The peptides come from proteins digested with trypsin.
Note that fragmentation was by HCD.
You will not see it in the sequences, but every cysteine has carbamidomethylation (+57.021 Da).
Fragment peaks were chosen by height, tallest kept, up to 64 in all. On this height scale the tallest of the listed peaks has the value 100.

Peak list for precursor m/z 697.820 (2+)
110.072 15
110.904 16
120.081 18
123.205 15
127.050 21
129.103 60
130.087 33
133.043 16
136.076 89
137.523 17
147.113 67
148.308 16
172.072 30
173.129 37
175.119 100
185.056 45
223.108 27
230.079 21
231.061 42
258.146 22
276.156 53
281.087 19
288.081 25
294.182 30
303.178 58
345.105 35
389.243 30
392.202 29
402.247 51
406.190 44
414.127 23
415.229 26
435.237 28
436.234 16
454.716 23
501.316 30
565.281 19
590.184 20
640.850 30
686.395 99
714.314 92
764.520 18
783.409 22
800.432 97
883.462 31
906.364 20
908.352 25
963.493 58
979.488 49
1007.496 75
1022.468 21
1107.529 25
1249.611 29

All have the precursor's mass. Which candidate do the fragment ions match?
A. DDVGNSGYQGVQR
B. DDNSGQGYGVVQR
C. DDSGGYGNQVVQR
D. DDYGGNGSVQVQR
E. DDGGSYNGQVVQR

E, i.e. DDGGSYNGQVVQR. Ion types: b and y; matched: 4 for A, 7 for B, 7 for C, 4 for D and 10 for E.

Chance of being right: 0.99
Annotation:
175.119,y1
686.395,y6
800.432,y7
136.076,imm. Y
303.178,y2
963.493,y8
402.247,y3
231.061,b2
345.105,b4
501.316,y4
288.081,b3
414.127,b5-18
783.409,y7-17
230.079,internal DGG